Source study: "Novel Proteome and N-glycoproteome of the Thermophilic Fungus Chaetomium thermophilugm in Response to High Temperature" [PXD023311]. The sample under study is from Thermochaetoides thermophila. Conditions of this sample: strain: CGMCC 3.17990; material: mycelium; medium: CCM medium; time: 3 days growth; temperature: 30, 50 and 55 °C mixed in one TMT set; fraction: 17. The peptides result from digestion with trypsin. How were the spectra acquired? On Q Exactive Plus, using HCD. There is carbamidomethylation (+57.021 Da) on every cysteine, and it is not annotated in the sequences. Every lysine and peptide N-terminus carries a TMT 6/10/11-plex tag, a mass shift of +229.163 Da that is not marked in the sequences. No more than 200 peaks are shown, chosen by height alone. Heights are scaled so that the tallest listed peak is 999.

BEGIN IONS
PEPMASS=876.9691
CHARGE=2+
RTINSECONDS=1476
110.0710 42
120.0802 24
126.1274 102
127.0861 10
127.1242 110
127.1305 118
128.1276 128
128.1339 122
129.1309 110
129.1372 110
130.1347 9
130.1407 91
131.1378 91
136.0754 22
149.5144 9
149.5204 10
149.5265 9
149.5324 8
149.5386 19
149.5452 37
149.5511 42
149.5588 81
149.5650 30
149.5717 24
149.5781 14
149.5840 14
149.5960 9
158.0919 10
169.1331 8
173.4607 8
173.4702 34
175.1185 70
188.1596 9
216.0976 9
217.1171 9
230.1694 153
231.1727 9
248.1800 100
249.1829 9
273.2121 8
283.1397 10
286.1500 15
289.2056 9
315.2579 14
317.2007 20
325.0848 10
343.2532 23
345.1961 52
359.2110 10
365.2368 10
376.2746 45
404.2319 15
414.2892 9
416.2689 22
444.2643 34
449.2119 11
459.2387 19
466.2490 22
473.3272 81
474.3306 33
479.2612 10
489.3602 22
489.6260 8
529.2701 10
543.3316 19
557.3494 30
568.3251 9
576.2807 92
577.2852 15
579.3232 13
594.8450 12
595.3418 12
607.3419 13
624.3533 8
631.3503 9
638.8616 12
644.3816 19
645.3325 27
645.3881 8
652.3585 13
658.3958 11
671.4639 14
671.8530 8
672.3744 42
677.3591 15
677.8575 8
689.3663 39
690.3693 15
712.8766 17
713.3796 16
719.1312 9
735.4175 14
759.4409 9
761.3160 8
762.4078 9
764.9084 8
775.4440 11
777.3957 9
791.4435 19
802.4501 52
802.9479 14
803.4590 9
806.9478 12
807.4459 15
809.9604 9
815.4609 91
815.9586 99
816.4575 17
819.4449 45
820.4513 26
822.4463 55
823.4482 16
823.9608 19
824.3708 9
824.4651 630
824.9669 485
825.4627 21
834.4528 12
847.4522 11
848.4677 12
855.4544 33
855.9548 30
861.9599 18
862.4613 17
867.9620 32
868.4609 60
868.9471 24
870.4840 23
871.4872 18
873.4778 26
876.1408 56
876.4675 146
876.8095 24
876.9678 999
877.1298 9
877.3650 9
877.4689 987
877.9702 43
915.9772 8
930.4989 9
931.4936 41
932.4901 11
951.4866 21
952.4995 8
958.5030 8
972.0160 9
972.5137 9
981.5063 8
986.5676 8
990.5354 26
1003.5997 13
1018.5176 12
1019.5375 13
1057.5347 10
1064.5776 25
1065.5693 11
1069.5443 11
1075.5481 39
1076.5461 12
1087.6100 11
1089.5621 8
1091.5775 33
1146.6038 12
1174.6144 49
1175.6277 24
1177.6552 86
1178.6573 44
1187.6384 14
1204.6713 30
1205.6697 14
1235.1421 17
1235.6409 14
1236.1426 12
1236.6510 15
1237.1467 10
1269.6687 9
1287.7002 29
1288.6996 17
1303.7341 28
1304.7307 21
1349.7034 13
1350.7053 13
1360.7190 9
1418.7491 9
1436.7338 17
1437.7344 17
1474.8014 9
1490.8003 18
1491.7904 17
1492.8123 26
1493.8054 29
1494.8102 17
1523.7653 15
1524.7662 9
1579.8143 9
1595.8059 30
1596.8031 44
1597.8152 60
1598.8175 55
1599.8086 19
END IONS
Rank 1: SSGDLLESGVLYQR (very strong)
Formula: C73[13C]4H126N19[15N]O26; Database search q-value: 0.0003; Organism: Chaetomium thermophilum
Assigned peaks: 175.1185 -> y1; 579.3232 -> y4; 735.4175 -> y6; 822.4463 -> y7; 951.4866 -> y8; 1064.5776 -> y9; 1177.6552 -> y10; 1349.7034 -> y12; 1436.7338 -> y13; 317.2007 -> b1; 404.2319 -> b2; 576.2807 -> b4; 689.3663 -> b5; 802.4501 -> b6; 931.4936 -> b7; 1018.5176 -> b8; 1075.5481 -> b9; 1174.6144 -> b10; 1287.7002 -> b11; 158.0919 -> y1-NH3; 286.1500 -> y2-NH3; 449.2119 -> y3-NH3; 1057.5347 -> b9-H2O; 289.2056 -> a1; 990.5354 -> a8; 867.9620 -> parent-H2O 2+; 868.4609 -> parent-NH3 2+; 876.9678 -> parent 2+; 136.0754 -> Y immonium; 230.1694 -> tag ion; 126.1274 -> reporter ion; 127.1242 -> reporter ion; 127.1305 -> reporter ion; 128.1276 -> reporter ion; 128.1339 -> reporter ion; 129.1309 -> reporter ion; 129.1372 -> reporter ion; 130.1347 -> reporter ion; 130.1407 -> reporter ion; 131.1378 -> reporter ion; 231.1727 -> tag ion iso1; 577.2852 -> b4 iso1; 690.3693 -> b5 iso1; 803.4590 -> b6 iso1; 823.4482 -> y7 iso1; 877.4689 -> parent 2+ iso1; 877.9702 -> parent 2+ iso2; 932.4901 -> b7 iso1; 1076.5461 -> b9 iso1; 1175.6277 -> b10 iso1; 1178.6573 -> y10 iso1; 1288.6996 -> b11 iso1; 1350.7053 -> y12 iso1; 1437.7344 -> y13 iso1